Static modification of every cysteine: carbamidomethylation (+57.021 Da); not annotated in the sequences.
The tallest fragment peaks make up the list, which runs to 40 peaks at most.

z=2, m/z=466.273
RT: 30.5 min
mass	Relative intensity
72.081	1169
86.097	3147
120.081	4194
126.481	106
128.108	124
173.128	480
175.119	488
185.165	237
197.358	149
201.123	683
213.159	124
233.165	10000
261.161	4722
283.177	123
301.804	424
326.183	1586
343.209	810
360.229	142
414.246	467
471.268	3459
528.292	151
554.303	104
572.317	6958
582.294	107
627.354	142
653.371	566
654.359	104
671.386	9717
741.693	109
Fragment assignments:
175.119: y1 +R
343.209: y3 +PA
414.246: y4 +A
471.268: y5 +G
572.317: y6 +T
671.386: y7 +V
261.161: b2 +FI
360.229: b3 +V
326.183: y3-NH3
554.303: y6-H2O
653.371: y7-H2O
654.359: y7-NH3
233.165: a2
173.128: int VT-CO
185.165: int IV-CO
201.123: int VT
213.159: int IV
72.081: Imm-V
86.097: Imm-L/I
120.081: Imm-F
Best hit: FIVTGAPAR
Confidence: 0.99
Mods: none
Elemental formula: C43H70N12O11
Share of listed intensity explained: 97%
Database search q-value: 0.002
Species: Sordaria macrospora
Termini: one end was not made by the enzyme
Residues the ladder does not order: F1-I2, P7-A8

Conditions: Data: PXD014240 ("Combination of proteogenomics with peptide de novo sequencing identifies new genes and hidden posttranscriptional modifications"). The sample originates from Sordaria macrospora. Conditions of this sample: strain: R19027 (wild type); genotype: wild type; genome: PRJNA391581; material: mycelium; time: 7 days; medium: BMM liquid medium; method: trypsin digestion, pH 8. Protease used: trypsin.